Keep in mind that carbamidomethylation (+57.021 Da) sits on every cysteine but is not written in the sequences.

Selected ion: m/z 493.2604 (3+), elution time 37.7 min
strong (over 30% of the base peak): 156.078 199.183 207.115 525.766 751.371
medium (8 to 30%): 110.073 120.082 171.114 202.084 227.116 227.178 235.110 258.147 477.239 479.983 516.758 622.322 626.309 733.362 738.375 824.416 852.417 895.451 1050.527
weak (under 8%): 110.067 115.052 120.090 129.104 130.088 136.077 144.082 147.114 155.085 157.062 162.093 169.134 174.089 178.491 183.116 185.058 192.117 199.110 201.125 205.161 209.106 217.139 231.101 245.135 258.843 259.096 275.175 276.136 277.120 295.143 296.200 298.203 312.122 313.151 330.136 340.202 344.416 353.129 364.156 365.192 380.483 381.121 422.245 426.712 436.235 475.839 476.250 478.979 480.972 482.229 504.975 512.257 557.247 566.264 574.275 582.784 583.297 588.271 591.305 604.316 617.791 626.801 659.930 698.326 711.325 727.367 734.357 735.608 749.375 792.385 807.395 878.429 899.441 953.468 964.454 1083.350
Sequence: LISNPTNFNHIAH 99%
Molecular formula: C66H100N20O19; Matched intensity: 49%; Backbone bonds with an ion: 10 of 12; Protein: Serine/threonine-protein kinase MRCK alpha (CDC42BPA, Q5VT25); Location: 1570-1582; Organism: Homo sapiens; Observed mass: 1476.759 Da; Residues the ladder does not order: N9-H10
Peak identities: 199.18 (a2), 525.77 (y9(2+)), 156.08 (y1), 120.08 (immonium F), 227.18 (b2), 1050.53 (y9), 202.08 (internal SN), 227.12 (y2), 852.42 (y7), 110.07 (immonium H), 626.31 (y11(2+)), 477.24 (y8(2+)), 516.76 (y9-H2O(2+)), 171.11 (internal PT-CO), 738.38 (y6), 591.31 (y5), 953.47 (y8), 711.33 (internal PTNFNH), 617.79 (y11-NH3(2+)), 340.20 (y3), 199.11 (internal PT), 201.13 (internal IS), 582.78 (y10(2+)), 174.09 (internal SN-CO), 574.28 (y5-NH3), 436.24 (internal NHIA), 426.71 (y7(2+)), 183.12 (internal IS-H2O), 296.20 (b3-H2O), 209.11 (y2-H2O)

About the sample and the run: organism=Homo sapiens. Fragmented using HCD.